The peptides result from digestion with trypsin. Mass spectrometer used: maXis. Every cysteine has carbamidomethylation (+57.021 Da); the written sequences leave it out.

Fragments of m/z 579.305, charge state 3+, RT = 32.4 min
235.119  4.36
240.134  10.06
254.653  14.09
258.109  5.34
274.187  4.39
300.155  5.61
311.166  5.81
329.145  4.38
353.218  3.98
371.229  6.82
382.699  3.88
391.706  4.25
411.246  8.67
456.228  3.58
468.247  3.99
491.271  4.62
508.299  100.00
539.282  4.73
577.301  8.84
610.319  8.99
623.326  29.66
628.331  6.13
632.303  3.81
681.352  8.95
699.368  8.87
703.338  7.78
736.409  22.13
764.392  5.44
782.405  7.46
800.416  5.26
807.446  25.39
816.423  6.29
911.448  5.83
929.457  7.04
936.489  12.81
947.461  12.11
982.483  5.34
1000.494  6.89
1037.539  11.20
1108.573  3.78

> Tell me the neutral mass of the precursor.
M = (m/z − 1.00728) × 3 = 1734.893 Da.

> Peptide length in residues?
The peptide is 16 residues long.

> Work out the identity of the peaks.
274.187 [y2], 411.246 [y3], 508.299 [y4], 254.653 [y4^2], 623.326 [y5], 736.409 [y6], 807.446 [y7], 936.489 [y8], 1037.539 [y9], 1108.573 [y10], 371.229 [b3], 628.331 [b6], 699.368 [b7], 800.416 [b8], 929.457 [b9], 1000.494 [b10], 491.271 [y4-NH3], 240.134 [b2-H2O], 353.218 [b3-H2O], 468.247 [b4-H2O], 235.119 [b4-NH3^2], 539.282 [b5-H2O], 610.319 [b6-H2O], 681.352 [b7-H2O], 782.405 [b8-H2O], 391.706 [b8-H2O^2], 911.448 [b9-H2O], 456.228 [b9-H2O^2], 982.483 [b10-H2O], 258.109 [int. DAA], 300.155 [int. IDA], 329.145 [int. DAAA]

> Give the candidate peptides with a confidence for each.
EKIDAAATEALDPHVR [99%]

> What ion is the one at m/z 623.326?
What appears at m/z 623.326 is y5, namely the last 5 residues (DPHVR), charge 1+.